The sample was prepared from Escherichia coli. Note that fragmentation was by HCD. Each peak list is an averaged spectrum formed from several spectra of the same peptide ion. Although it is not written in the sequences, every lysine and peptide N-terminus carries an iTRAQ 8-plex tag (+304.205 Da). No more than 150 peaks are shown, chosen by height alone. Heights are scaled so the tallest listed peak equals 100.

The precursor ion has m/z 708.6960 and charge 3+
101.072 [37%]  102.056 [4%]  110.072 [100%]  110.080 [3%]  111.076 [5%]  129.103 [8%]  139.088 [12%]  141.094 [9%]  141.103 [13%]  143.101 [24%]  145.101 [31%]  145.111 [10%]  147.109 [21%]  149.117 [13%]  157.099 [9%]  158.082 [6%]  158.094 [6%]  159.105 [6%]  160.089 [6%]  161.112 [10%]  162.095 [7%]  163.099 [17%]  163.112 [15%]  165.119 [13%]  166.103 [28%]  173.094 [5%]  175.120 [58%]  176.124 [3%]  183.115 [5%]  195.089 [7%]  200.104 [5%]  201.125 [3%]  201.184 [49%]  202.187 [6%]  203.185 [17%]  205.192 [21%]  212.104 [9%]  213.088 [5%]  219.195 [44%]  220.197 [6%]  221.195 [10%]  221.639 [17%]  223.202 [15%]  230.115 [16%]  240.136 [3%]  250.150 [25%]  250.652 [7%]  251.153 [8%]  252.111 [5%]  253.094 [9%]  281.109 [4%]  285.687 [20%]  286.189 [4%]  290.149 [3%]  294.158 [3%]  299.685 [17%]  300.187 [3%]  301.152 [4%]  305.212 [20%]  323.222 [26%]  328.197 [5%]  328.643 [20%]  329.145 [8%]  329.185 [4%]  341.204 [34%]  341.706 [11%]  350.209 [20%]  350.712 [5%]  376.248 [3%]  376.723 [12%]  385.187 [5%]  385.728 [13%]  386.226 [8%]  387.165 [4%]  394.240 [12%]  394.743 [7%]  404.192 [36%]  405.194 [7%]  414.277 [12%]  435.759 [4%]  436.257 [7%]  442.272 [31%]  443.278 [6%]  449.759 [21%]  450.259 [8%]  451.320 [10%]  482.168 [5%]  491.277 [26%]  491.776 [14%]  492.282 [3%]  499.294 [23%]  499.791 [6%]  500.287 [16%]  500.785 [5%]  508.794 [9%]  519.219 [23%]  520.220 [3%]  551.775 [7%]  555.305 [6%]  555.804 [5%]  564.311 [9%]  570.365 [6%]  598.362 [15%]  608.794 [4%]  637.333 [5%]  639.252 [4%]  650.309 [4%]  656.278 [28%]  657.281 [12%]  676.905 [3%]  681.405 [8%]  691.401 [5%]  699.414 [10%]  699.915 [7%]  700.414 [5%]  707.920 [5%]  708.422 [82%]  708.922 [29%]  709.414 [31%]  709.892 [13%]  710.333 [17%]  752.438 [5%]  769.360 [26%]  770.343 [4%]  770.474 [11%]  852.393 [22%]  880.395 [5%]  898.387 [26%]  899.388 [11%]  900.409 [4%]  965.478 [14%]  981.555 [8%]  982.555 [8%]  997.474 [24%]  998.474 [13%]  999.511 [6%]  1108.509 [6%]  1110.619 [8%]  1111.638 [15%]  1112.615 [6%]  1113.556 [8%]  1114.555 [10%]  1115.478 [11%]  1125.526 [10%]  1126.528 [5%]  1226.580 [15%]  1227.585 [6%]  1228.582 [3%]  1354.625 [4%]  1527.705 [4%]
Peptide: HGVTAQTQVELHDNDR [confident, 99%]
PTMs: only the fixed ones | Formula: C81[13C]7H142N29[15N]O31 | Theoretical neutral mass: 2123.0662 Da | Bonds covered: 14 of 15 | Protein's organism: Escherichia coli | Order not shown by the fragments: V9-E10
Peaks accounted for: 101.072 [immonium Q] | 102.056 [immonium E] | 110.072 [immonium H] | 111.076 [immonium H isotope] | 129.103 [internal GV-CO] | 145.101 [internal TA-CO] | 157.099 [internal GV] | 158.094 [y1-NH3] | 173.094 [internal TA] | 175.120 [y1] | 176.124 [y1 isotope] | 183.115 [internal VT-H2O] | 200.104 [internal AQ] | 201.125 [internal VT] | 212.104 [internal QT-H2O] | 221.639 [b1++] | 230.115 [internal QT] | 250.150 [b2++] | 250.652 [b2++ isotope] | 251.153 [internal LH] | 253.094 [internal HD] | 290.149 [y2] | 299.685 [b3++] | 300.187 [b3++ isotope] | 301.152 [internal TAQ] | 305.212 [intact tag] | 328.643 [y5++] | 329.145 [y5++ isotope] | 329.185 [internal TQV] | 341.204 [b4-H2O++] | 341.706 [b4-H2O++ isotope] | 350.209 [b4++] | 350.712 [b4++ isotope] | 376.723 [b5-H2O++] | 385.187 [y6++] | 385.728 [b5++] | 386.226 [b5++ isotope] | 387.165 [y3-NH3] | 404.192 [y3] | 405.194 [y3 isotope] | 414.277 [a1] | 442.272 [b1] | 443.278 [b1 isotope] | 449.759 [b6++] | 450.259 [b6++ isotope] | 482.168 [internal HDND] | 491.277 [b7-H2O++] | 491.776 [b7-H2O++ isotope] | 492.282 [b7-H2O++ 2nd isotope] | 499.294 [b2] | 500.287 [b7++] | 500.785 [b7++ isotope] | 519.219 [y4] | 520.220 [y4 isotope] | 555.305 [b8-H2O++] | 555.804 [b8-H2O++ isotope] | 564.311 [b8++] | 570.365 [a3] | 598.362 [b3] | 639.252 [y5-NH3] | 656.278 [y5] | 657.281 [y5 isotope] | 681.405 [b4-H2O] | 699.414 [b4] | 700.414 [b4 isotope] | 752.438 [b5-H2O] | 769.360 [y6] | 880.395 [y7-H2O] | 981.555 [b7-H2O] | 982.555 [b7-H2O isotope] | 997.474 [y8] | 998.474 [y8 isotope] | 1108.509 [y9-NH3] | 1125.526 [y9] | 1126.528 [y9 isotope] | 1226.580 [y10] | 1227.585 [y10 isotope] | 1228.582 [y10 2nd isotope] | 1354.625 [y11]